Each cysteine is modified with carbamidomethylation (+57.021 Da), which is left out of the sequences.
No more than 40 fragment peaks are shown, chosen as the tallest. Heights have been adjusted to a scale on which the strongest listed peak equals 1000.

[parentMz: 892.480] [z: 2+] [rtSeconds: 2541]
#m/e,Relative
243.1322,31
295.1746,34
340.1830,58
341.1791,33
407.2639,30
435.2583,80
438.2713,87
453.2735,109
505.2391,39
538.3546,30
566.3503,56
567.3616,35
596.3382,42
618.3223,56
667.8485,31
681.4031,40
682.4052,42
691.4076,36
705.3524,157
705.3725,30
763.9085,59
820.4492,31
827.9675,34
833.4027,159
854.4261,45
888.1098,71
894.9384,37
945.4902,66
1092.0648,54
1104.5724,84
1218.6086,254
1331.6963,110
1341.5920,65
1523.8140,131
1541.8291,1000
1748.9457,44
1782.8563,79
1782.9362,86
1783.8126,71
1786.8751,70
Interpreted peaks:
1541.83  y14
1218.61  y11
833.40  y7
705.35  y6
1523.81  y14-H2O
1331.70  y12
453.27  b4
438.27  int(PILN)
1104.57  y10
435.26  b4-H2O
340.18  b3
618.32  y5
566.35  b5
596.34  int(PILNGT)
505.24  y4
827.97  y15++
820.45  b8-H2O
243.13  b2
Peptide matches: {"EIPILNGTIQSLSQDR": "very strong"}
Modifications: none
Calculated mass: 1782.9476 Da
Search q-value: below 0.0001
Protein's organism: Caulobacter vibrioides
Order not shown by the fragments: G7-I9, S13-R16

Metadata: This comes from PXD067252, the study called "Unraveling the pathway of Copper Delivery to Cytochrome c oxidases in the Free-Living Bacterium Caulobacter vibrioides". The sample analysed here came from Caulobacter vibrioides NA1000. The sample: strain: NA1000; material: whole cells. Protein cleavage by trypsin. Spectrometer: timsTOF Pro.